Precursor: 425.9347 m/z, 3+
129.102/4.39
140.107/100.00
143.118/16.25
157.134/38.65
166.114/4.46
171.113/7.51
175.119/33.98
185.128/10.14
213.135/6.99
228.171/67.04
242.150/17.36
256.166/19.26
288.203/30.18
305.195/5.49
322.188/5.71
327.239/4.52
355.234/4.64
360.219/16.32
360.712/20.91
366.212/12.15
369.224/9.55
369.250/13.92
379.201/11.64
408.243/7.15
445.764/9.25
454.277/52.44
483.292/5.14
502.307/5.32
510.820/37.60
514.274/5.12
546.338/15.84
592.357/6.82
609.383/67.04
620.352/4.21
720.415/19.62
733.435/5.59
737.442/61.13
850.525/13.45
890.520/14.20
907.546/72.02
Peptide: K(prop)ALGLQK(prop)HLR
Assignment confidence: tentative
Also possible: (prop)-KALGLQK(prop)HLR (doubtful)
Same sequence; the site is what is uncertain.
Source protein: Small ribosomal subunit protein uS15 (rps15p, A0A060HM48)
Position in protein: 94-103
Observed mass: 1274.782 Da
Labelled peaks under the best match:
| m/z | ion |
|---|---|
| 143.12 | int(LG-CO) |
| 157.13 | a1 |
| 171.11 | int(LG) |
| 175.12 | y1 |
| 185.13 | b3++ |
| 213.14 | y3++ |
| 228.17 | a2 |
| 242.15 | int(LQ) |
| 256.17 | b2 |
| 288.20 | y2 |
| 305.20 | y4++ |
| 322.19 | int(K(prop)H) |
| 355.23 | int(ALGL) |
| 360.71 | y5-NH3++ |
| 369.22 | y5++ |
| 369.25 | b3 |
| 445.76 | y7-NH3++ |
| 454.28 | y7++ |
| 483.29 | int(GLQK(prop)) |
| 502.31 | y8-NH3++ |
| 510.82 | y8++ |
| 546.34 | y9++ |
| 592.36 | y4-NH3 |
| 609.38 | y4 |
| 720.42 | y5-NH3 |
| 737.44 | y5 |
| 850.53 | y6 |
| 890.52 | y7-NH3 |
| 907.55 | y7 |

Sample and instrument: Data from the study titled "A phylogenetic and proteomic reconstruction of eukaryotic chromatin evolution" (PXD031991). Recorded for this sample: organism: Acanthamoeba castellanii; extract: acid-extracted histones. Peptides were generated by digestion with trypsin. Tandem mass spectra were obtained on Orbitrap Fusion Lumos by means of HCD fragmentation.